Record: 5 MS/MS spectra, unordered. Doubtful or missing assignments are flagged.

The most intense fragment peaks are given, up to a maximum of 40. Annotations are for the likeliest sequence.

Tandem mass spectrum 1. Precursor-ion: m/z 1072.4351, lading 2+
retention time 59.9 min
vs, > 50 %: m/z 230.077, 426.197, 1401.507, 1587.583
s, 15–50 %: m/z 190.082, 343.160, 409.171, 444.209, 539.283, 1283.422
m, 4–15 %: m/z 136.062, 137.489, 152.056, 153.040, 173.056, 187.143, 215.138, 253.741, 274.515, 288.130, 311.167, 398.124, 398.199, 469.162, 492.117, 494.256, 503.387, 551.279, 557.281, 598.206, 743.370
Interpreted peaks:
* 190.082 = y2+ +GN
* 398.124 = y4+ +GE(+21.98)
* 469.162 = y5+ +A
* 598.206 = y6+ +E
* 1401.507 = y13+
* 1587.583 = y14+ +W
* 230.077 = b2+ +DN
* 343.160 = b3+ +L
* 444.209 = b4+ +T
* 743.370 = b6+ +LW
* 173.056 = y2-NH3+
* 1283.422 = y12-NH3+
* 426.197 = b4-H2O+
* 539.283 = b5-H2O+
* 187.143 = int. LT-CO
* 215.138 = int. LT
Peptide candidates:
1. DNLTLWTSDQQDEEAGEGN with a sodium ion in place of a proton (+21.982 Da); the site is not settled (prob. 90%)
Protein match: 14-3-3 protein eta (YWHAH, Q04917)

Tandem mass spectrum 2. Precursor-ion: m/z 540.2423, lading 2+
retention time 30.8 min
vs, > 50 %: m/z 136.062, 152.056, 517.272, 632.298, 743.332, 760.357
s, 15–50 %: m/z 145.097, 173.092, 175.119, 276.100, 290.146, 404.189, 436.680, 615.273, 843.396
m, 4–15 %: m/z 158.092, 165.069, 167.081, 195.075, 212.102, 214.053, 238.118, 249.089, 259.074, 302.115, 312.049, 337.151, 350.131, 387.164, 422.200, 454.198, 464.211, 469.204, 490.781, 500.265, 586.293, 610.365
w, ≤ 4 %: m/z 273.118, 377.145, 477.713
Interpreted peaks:
* 175.119 = y1+ +R
* 290.146 = y2+ +D
* 404.189 = y3+ +N
* 517.272 = y4+ +L
* 632.298 = y5+ +N(+0.98)
* 760.357 = y6+ +Q
* 454.198 = y7++ +M(+15.99)
* 173.092 = b2+ +AT
* 158.092 = y1-NH3+
* 273.118 = y2-NH3+
* 387.164 = y3-NH3+
* 615.273 = y5-NH3+
* 743.332 = y6-NH3+
* 843.396 = y7-CH4SO+
* 422.200 = y7-CH4SO++
* 302.115 = b3-H2O+
* 145.097 = a2+
* 249.089 = int. TM(+15.99)
* 276.100 = int. M(+15.99)Q
* 377.145 = int. TM(+15.99)Q
Peptide candidates:
1. ATM(+15.99)QN(+0.98)LNDR (prob. 98%)
Share of listed intensity explained: 68%

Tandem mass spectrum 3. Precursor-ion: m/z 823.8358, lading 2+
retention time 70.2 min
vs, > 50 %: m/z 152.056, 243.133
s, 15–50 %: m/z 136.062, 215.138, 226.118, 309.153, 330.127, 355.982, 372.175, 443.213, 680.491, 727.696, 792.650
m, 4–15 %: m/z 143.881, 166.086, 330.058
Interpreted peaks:
* 166.086 = y1+ +F
* 243.133 = b2+ +IE
* 372.175 = b3+ +E
* 443.213 = b4+ +A
* 215.138 = a2+
* 330.127 = int. EEA
Peptide candidates:
1. IEEAMDGSET(+79.97)PQLF (prob. 70%)
2. IEEAMDGS(+79.97)ETPQLF (prob. 10%)

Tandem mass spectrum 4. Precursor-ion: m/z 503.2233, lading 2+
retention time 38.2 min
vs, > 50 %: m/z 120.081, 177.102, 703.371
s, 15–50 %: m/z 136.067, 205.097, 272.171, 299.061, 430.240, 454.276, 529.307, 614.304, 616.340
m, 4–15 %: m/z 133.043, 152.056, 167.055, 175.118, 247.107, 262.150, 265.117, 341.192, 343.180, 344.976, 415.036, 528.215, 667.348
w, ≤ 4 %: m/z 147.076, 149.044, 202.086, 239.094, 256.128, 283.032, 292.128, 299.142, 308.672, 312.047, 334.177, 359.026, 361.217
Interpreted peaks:
* 175.118 = y1+ +R
* 262.150 = y2+ +S
* 361.217 = y3+ +V
* 528.215 = y4+ +S(+79.97)
* 205.097 = b2+ +GF
* 292.128 = b3+ +S
* 430.240 = y4-H3PO4+
* 529.307 = y5-H3PO4+
* 616.340 = y6-H3PO4+
* 308.672 = y6-H3PO4++
* 703.371 = y7-H3PO4+
* 177.102 = a2+
* 120.081 = Imm-F
Peptide candidates:
1. GFSSVS(+79.97)VSR (prob. 99%)
Share of listed intensity explained: 59%
Protein match: Keratin, type II cytoskeletal 6A (KRT6A, P02538)

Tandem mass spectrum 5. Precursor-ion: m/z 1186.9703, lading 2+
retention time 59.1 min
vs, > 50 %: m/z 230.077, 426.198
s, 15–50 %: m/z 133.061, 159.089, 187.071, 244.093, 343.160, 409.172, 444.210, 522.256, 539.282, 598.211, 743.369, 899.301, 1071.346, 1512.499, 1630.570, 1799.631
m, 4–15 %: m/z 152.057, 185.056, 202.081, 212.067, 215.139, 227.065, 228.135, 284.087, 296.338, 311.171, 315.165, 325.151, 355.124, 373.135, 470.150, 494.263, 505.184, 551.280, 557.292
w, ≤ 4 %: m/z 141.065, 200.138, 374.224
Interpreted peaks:
* 133.061 = y1+ +N
* 284.087 = y2+ +E(+21.98)
* 470.150 = y4+ +EG
* 598.211 = y6+ +AG
* 899.301 = y9+ +EGD
* 1071.346 = y11+ +GD
* 1630.570 = y16+
* 230.077 = b2+ +DN
* 343.160 = b3+ +L
* 444.210 = b4+ +T
* 557.292 = b5+ +L
* 743.369 = b6+ +W
* 1512.499 = y15-NH3+
* 1799.631 = y17-NH3+
* 212.067 = b2-H2O+
* 325.151 = b3-H2O+
* 426.198 = b4-H2O+
* 539.282 = b5-H2O+
* 202.081 = a2+
* 315.165 = a3+
* 187.071 = int. EG
* 200.138 = int. NL-CO
* 215.139 = int. LT
* 228.135 = int. NL
* 244.093 = int. EN
* 373.135 = int. EGDA
* 159.089 = Imm-W
Peptide candidates:
1. DNLTLWTSENQGDEGDAGEGEN plus a sodium ion in place of a proton (+21.982 Da), site not determined (prob. 90%)
Protein match: 14-3-3 protein beta/alpha (YWHAB, P31946)

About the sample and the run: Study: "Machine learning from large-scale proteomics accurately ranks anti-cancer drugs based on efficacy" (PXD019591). The sample was taken from Homo sapiens. The sample was digested using trypsin. The instrument was Q Exactive Plus.